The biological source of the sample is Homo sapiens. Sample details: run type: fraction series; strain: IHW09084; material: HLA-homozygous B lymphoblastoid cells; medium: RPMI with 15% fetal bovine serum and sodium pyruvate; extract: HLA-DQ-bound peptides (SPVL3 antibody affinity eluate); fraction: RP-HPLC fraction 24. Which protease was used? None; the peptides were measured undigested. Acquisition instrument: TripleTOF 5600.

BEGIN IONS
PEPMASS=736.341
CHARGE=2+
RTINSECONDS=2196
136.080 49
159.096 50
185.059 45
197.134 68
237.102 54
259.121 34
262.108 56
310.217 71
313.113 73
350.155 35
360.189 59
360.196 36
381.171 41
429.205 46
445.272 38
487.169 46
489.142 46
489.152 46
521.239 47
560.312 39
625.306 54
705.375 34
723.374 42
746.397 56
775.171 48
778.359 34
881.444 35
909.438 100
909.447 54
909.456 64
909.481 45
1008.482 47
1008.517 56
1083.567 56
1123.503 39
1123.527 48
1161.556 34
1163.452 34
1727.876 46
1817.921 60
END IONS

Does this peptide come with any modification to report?
No, none to report.

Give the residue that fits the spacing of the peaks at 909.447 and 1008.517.
Observed difference: 99.070. Matching residue: valine (V). Residue mass: 99.068.

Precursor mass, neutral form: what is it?
It comes to 1470.667 Da, via (m/z − 1.00728) × 2.

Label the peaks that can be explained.
y2 = 262.108 | b3 = 360.189 | b5 = 560.312 | b6 = 723.374 | b7 = 909.447 | b8 = 1008.517 | b9 = 1123.527

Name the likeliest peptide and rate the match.
YPVISYWVDSQD (secure)

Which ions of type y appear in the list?
y2.

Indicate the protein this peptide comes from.
Semaphorin-4A (SEMA4A, Q9H3S1), residues 633 to 644.

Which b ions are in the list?
b3, b5, b6, b7, b8 and b9.

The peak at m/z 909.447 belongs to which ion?
That's b7 at m/z 909.447, in other words the first 7 residues (YPVISYW), charge 1+.